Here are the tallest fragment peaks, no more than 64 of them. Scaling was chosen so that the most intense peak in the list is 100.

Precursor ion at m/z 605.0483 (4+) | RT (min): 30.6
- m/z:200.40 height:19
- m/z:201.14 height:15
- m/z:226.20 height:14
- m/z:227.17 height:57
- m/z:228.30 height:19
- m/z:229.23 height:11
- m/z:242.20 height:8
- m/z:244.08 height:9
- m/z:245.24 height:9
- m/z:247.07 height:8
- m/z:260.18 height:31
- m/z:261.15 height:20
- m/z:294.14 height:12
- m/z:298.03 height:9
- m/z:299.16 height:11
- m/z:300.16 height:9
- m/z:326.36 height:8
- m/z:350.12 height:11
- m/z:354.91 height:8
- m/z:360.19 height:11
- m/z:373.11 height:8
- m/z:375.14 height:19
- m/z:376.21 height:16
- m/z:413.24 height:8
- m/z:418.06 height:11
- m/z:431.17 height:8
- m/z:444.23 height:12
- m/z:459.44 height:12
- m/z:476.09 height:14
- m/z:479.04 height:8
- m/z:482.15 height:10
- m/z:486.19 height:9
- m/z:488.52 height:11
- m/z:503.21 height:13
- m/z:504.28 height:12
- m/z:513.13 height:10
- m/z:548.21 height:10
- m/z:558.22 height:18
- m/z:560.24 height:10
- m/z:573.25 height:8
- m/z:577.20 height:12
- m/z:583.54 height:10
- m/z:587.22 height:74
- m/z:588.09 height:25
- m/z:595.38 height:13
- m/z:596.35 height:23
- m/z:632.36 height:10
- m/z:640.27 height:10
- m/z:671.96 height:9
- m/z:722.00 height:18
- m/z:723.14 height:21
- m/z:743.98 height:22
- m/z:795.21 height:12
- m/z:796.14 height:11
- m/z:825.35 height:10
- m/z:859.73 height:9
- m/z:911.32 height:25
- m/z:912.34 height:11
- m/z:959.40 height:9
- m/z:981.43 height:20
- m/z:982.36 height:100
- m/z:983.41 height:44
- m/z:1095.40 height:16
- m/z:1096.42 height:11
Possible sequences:
* GIQNSSIEQIRNDHETETAFK [0.99]
Error: +0.9 ppm; Explained intensity: 21%; Taxon: Bacillus subtilis; Precursor neutral mass: 2416.164 Da
Ion assignments: 294.14 -> y(2) +FK, 595.38 -> y(5) +ETA, 825.35 -> y(7) +ET, 596.35 -> y(10)(2+) +NDH, 795.21 -> y(13)(2+) +QIR, 859.73 -> y(14)(2+) +E, 959.40 -> y(16)(2+) +SI, 640.27 -> y(16)(3+), 299.16 -> b(3) +GIQ, 413.24 -> b(4) +N, 587.22 -> b(6) +SS, 479.04 -> b(9)(2+) +IEQ, 588.09 -> b(6) iso1

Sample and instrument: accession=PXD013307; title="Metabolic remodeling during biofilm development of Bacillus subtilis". Sampled organism(s): Bacillus subtilis subsp. subtilis NCIB 3610 = ATCC 6051 = DSM 10. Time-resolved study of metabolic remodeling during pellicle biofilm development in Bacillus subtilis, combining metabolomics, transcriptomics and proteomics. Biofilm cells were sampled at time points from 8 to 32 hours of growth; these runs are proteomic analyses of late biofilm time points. Experimental condition: strain: NCIB 3610; material: pellicle biofilm cells; time: 28 h. Digestion was done with trypsin. The experiment used HCD for fragmentation. The fragment scans are low resolution (about ±0.5 m/z).